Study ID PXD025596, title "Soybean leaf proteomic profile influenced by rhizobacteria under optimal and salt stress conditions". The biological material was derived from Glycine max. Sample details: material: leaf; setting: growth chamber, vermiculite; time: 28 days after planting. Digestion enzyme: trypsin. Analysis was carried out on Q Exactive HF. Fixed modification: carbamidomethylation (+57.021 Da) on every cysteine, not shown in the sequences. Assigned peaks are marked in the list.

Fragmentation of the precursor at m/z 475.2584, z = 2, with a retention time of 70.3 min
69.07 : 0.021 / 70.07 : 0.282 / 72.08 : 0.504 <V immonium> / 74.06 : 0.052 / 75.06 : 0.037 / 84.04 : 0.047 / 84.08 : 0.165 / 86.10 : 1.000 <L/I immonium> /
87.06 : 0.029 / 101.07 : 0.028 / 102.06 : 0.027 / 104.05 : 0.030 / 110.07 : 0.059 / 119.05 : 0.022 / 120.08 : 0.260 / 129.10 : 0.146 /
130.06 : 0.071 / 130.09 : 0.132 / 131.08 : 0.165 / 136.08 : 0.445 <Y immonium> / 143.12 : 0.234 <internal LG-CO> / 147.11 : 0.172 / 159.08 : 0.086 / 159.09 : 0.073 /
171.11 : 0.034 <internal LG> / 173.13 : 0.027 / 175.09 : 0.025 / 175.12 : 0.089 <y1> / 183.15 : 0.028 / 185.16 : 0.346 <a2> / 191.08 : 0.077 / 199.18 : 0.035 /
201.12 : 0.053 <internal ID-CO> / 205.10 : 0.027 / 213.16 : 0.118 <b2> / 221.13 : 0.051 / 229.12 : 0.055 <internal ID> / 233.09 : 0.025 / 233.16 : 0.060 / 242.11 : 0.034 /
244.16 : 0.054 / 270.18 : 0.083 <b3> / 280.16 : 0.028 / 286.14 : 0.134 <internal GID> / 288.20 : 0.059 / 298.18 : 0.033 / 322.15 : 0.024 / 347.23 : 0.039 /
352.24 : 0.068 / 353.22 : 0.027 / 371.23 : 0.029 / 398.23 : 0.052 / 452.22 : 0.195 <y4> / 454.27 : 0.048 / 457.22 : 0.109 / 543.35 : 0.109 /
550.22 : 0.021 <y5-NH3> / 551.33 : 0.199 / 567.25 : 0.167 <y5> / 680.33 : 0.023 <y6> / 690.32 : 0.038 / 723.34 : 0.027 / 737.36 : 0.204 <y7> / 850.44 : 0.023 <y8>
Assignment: VLGIDGGYR
Chance of being right: 99%
Molecular formula: C42H68N12O13
Calculated mass: 948.5029 Da
Error: -0.7 ppm
Share of listed intensity explained: 54%
Stretches of unproven order: G6-Y8